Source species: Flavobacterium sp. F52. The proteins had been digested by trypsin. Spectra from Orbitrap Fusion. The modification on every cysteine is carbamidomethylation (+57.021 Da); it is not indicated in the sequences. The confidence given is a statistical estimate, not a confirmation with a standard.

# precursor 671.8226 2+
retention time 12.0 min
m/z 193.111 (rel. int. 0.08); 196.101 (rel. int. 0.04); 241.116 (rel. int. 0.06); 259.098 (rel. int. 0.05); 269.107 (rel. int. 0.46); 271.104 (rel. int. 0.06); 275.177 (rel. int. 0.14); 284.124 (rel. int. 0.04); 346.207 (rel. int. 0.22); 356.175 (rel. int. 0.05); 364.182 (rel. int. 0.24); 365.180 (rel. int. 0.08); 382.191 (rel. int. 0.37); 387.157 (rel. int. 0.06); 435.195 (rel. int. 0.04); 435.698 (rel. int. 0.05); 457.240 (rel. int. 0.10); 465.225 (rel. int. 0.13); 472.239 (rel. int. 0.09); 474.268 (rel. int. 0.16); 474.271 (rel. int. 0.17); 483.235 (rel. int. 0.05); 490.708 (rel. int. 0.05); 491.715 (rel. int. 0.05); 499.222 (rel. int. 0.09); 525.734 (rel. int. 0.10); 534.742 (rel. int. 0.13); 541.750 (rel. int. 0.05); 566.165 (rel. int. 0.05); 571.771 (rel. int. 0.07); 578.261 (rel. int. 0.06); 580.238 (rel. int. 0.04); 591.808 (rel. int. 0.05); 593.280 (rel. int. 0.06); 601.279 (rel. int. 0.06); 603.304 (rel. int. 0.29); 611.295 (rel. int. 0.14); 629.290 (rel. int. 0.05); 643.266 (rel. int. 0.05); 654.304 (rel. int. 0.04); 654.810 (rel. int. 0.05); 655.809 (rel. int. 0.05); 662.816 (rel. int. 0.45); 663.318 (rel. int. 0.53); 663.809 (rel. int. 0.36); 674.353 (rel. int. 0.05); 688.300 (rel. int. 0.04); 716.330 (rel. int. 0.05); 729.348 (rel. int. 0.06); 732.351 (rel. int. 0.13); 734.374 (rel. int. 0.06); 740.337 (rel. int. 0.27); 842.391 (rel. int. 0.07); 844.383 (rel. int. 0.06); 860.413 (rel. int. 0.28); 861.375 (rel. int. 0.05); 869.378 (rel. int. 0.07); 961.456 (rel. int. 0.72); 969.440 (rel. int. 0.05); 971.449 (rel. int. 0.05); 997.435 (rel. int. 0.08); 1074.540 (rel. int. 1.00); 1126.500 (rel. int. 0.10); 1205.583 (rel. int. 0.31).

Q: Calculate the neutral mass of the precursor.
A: It is 1341.631 Da, since (m/z − 1.00728) × 2 gives that value.

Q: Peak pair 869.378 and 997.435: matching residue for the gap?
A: They sit 128.057 apart, and that matches glutamine (Q) (residue mass 128.059).

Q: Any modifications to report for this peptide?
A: None.

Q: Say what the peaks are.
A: a2 at 241.116; b2 at 269.107; y4 at 346.207; b3-H2O at 364.182; b3 at 382.191; b7++ at 435.195; y5-NH3 at 457.240; b4-H2O at 465.225; int. LTQE at 472.239; y5 at 474.268; b4 at 483.235; b8-NH3++ at 490.708; b8++ at 499.222; b9-H2O++ at 525.734; b9++ at 534.742; b5-H2O at 593.280; y6 at 603.304; b5 at 611.295; p-H2O++ at 662.816; p-NH3++ at 663.318; y7 at 732.351; b6 at 740.337; y8-H2O at 842.391; y8 at 860.413; b7 at 869.378; y9 at 961.456; a8 at 969.440; b8 at 997.435; y10 at 1074.540; y11 at 1205.583

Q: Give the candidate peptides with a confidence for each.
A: HMLTQEEQAGAK (prob. 0.99)

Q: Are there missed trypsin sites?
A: Missed sites: 0.

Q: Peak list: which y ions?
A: y4, y5, y6, y7, y8, y9, y10 and y11.

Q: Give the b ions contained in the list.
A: b2, b3, b4, b5, b6, b7, b8 and b9.

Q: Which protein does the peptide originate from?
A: Peptidase, membrane zinc metallopeptidase (NU08_1568, A0A444W041, Flavobacterium anhuiense), residues 183 to 194; number of other genes with the same peptide: 2.